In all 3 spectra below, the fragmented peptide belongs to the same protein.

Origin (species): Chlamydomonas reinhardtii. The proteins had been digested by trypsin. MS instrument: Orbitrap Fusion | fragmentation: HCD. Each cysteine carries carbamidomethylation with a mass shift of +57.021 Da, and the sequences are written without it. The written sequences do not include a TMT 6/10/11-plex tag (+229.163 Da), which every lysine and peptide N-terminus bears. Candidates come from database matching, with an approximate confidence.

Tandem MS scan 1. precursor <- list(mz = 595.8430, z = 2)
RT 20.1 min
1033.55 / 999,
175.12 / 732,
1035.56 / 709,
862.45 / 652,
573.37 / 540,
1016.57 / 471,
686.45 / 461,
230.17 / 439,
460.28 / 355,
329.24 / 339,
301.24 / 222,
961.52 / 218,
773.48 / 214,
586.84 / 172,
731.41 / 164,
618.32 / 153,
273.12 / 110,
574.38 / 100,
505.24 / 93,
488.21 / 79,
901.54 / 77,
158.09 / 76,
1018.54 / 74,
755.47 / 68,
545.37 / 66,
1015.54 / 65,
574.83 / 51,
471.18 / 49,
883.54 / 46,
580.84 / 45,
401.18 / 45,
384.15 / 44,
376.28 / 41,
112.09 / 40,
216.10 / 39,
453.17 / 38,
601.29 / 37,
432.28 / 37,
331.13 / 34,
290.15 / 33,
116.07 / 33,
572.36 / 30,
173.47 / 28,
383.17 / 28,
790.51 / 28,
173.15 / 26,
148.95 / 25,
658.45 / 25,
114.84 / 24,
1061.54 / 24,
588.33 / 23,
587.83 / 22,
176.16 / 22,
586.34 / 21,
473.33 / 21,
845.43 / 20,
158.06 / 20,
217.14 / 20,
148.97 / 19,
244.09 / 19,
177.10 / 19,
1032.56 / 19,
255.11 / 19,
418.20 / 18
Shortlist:
#1 VMILSQDR | 0.99
Peak annotations: {"175.12": "y1", "290.15": "y2", "418.20": "y3", "505.24": "y4", "618.32": "y5", "731.41": "y6", "862.45": "y7", "329.24": "b1", "460.28": "b2", "573.37": "b3", "686.45": "b4", "773.48": "b5", "901.54": "b6", "1016.57": "b7", "158.09": "y1-NH3", "273.12": "y2-NH3", "401.18": "y3-NH3", "488.21": "y4-NH3", "601.29": "y5-NH3", "845.43": "y7-NH3", "755.47": "b5-H2O", "883.54": "b6-H2O", "301.24": "a1", "432.28": "a2", "545.37": "a3", "658.45": "a4", "586.84": "precursor-H2O^2", "216.10": "int SQ", "244.09": "int QD", "331.13": "int SQD", "112.09": "imm R-NH3", "230.17": "whole tag"}

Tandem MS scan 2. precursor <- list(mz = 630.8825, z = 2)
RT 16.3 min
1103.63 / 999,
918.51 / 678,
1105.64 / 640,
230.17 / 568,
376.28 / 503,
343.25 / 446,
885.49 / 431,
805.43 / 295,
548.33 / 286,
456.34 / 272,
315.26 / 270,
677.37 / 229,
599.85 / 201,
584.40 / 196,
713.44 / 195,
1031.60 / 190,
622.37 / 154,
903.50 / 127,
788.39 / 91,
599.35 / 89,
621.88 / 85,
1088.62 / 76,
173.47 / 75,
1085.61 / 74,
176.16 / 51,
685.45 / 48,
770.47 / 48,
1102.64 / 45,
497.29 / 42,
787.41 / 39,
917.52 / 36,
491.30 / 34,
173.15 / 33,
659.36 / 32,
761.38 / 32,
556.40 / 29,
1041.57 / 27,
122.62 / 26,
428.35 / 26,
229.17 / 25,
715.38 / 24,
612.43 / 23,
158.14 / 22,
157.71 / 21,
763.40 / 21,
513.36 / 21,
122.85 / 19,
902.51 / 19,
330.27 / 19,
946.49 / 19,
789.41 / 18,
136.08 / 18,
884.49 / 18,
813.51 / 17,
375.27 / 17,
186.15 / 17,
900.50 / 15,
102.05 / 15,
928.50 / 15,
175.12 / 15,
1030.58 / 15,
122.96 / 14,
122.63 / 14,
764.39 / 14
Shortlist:
#1 ILQEGDK | 0.99
Peak annotations: {"376.28": "y1", "491.30": "y2", "548.33": "y3", "677.37": "y4", "805.43": "y5", "918.51": "y6", "343.25": "b1", "456.34": "b2", "584.40": "b3", "713.44": "b4", "770.47": "b5", "885.49": "b6", "659.36": "y4-H2O", "788.39": "y5-NH3", "900.50": "y6-H2O", "315.26": "a1", "428.35": "a2", "556.40": "a3", "685.45": "a4", "621.88": "precursor-H2O^2", "622.37": "precursor-NH3^2", "102.05": "imm E", "230.17": "whole tag"}

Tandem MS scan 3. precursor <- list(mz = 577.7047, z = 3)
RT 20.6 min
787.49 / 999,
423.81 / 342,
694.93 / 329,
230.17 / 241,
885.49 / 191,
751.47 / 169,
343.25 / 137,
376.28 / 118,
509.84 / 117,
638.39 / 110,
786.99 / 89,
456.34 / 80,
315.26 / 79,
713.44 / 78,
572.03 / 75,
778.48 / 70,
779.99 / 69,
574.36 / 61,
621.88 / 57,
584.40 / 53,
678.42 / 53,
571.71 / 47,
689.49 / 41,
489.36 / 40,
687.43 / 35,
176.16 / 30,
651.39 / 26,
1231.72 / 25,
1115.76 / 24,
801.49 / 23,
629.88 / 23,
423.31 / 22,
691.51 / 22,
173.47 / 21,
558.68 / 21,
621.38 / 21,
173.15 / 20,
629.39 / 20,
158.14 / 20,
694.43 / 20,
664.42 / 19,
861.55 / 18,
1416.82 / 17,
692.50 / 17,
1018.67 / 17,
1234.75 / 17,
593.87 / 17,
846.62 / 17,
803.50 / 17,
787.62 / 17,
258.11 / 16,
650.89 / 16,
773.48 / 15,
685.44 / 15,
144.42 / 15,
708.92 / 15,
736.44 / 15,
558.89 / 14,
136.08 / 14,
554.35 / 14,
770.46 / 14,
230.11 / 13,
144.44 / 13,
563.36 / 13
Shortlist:
#1 ILQEGDKIK | 0.99
Peak annotations: {"376.28": "y1", "489.36": "y2", "846.62": "y3", "423.81": "y3^2", "1018.67": "y5", "509.84": "y5^2", "574.36": "y6^2", "638.39": "y7^2", "694.93": "y8^2", "343.25": "b1", "456.34": "b2", "584.40": "b3", "713.44": "b4", "770.46": "b5", "885.49": "b6", "621.88": "b7^2", "678.42": "b8^2", "629.39": "y7-H2O^2", "629.88": "y7-NH3^2", "315.26": "a1", "685.44": "a4", "571.71": "precursor-H2O^3", "572.03": "precursor-NH3^3", "230.11": "int QE-CO", "258.11": "int QE", "230.17": "whole tag"}

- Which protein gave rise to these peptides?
  Ribosomal protein S1 homologue (S1, Q70DX8).

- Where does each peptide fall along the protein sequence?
  ILQEGDK (353-359), ILQEGDKIK (353-361), VMILSQDR (362-369).

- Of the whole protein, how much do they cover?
  The peptides cover 17 of the 436 residues, i.e. 4%.